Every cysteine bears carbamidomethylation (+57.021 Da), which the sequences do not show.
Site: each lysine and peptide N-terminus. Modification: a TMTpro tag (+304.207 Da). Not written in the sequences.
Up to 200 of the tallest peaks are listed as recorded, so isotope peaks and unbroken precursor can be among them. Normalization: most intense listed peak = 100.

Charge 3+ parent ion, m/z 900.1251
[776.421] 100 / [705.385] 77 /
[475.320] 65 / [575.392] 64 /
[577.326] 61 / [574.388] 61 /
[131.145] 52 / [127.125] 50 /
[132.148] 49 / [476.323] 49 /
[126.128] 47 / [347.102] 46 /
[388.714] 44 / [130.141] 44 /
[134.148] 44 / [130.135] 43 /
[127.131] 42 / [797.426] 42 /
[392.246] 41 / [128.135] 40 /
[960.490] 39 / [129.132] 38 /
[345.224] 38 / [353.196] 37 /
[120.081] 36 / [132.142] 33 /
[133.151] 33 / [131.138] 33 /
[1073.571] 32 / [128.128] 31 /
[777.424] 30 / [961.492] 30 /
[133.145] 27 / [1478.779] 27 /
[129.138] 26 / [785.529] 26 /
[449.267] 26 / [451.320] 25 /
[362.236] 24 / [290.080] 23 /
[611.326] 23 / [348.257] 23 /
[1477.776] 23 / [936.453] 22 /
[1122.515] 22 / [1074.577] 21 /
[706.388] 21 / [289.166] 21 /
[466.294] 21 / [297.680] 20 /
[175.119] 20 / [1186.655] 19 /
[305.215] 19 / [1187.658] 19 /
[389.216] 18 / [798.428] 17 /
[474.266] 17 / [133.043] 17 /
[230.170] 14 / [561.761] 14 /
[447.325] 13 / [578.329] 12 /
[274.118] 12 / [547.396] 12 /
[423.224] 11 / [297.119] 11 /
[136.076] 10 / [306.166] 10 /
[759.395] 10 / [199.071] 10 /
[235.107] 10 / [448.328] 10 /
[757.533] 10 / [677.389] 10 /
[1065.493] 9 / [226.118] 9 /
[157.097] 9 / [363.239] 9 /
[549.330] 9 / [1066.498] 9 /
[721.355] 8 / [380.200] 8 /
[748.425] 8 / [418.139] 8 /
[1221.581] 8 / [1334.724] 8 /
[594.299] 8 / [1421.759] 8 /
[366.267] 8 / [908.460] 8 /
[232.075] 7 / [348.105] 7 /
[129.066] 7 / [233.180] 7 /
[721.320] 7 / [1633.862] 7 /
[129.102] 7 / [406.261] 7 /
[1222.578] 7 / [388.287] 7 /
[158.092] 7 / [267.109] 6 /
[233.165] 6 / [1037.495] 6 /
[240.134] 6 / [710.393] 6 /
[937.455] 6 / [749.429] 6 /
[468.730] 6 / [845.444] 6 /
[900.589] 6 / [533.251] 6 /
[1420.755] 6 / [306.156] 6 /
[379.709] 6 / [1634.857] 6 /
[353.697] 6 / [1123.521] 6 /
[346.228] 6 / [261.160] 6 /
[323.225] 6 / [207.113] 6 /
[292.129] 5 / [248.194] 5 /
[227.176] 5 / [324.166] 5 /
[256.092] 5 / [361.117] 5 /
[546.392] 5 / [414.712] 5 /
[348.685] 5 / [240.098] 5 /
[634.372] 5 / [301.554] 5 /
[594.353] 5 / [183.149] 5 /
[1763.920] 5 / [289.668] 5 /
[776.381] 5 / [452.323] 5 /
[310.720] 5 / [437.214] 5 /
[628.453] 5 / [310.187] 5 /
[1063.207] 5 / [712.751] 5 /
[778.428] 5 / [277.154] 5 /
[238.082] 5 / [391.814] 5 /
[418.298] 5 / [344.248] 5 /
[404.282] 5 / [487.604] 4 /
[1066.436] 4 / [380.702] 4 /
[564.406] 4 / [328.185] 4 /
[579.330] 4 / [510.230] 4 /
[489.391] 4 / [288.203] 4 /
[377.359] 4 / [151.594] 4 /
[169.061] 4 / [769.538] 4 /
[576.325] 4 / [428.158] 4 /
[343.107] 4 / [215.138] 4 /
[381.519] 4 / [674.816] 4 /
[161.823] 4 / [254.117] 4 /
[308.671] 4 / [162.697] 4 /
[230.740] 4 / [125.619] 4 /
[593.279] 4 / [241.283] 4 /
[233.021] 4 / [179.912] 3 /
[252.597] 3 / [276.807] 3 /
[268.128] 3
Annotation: 175.119 y_1; 288.203 y_2; 345.224 y_3; 474.266 y_4; 611.326 y_5; 306.166 y_5^2; 710.393 y_6; 797.426 y_7; 960.490 y_8; 1073.571 y_9; 1186.655 y_10; 1420.755 y_12; 1477.776 y_13; 1633.862 y_15; 392.246 b_1; 449.267 b_2; 577.326 b_3; 705.385 b_4; 776.421 b_5; 936.453 b_6; 1065.493 b_7; 1122.515 b_8; 1221.581 b_9; 158.092 y_1-NH3; 594.299 y_5-NH3; 759.395 b_5-NH3; 549.330 a_3; 677.389 a_4; 748.425 a_5; 908.460 a_6; 1037.495 a_7; 129.102 int GV-CO; 157.097 int GV; 207.113 int SF-CO; 227.176 int LL; 232.075 int AC; 233.165 int FL-CO; 235.107 int SF; 261.160 int FL; 267.109 int HE; 274.118 int GSF-H2O; 277.154 int LY; 290.080 int CE; 292.129 int GSF; 306.156 int SVH-H2O; 324.166 int SVH; 343.107 int ACE-H2O; 347.102 int CEG; 361.117 int ACE; 418.139 int ACEG; 437.214 int HEGI; 120.081 imm F; 133.043 imm C(cam); 136.076 imm Y; 305.215 tag ion; 126.128 tag reporter; 127.125 tag reporter; 127.131 tag reporter; 128.128 tag reporter; 128.135 tag reporter; 129.132 tag reporter; 129.138 tag reporter; 130.135 tag reporter; 130.141 tag reporter; 131.138 tag reporter; 131.145 tag reporter; 132.142 tag reporter; 132.148 tag reporter; 133.145 tag reporter; 133.151 tag reporter; 134.148 tag reporter; 346.228 y_3+i; 348.105 int CEG+i; 578.329 b_3+i; 579.330 b_3+2i; 706.388 b_4+i; 749.429 a_5+i; 777.424 b_5+i; 778.428 b_5+2i; 798.428 y_7+i; 937.455 b_6+i; 961.492 y_8+i; 1066.498 b_7+i; 1074.577 y_9+i; 1123.521 b_8+i; 1187.658 y_10+i; 1222.578 b_9+i; 1421.759 y_12+i; 1478.779 y_13+i; 1634.857 y_15+i
Proposed sequence: SGQQACEGVGSFLLYSVHEGIR
Confidence: 0.99
Alternatives: none found
Modified residues: only the fixed ones; Molecular formula: C111[13C]7H185N31[15N]2O37S; Theoretical neutral mass: 2697.3505 Da; Precursor error: +1.1 ppm; Share of listed intensity explained: 66%; Cleavages seen: 20 of 21; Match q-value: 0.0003; Protein: Prolow-density lipoprotein receptor-related protein 1 (Lrp1, G3V928); Species: Rattus norvegicus; Order taken from the database: S11-F12

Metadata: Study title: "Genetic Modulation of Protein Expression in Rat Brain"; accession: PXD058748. Species of origin: Rattus norvegicus. The sample: material: whole brain. Digestion enzyme: trypsin. MS/MS on Orbitrap Fusion, fragmentation by HCD.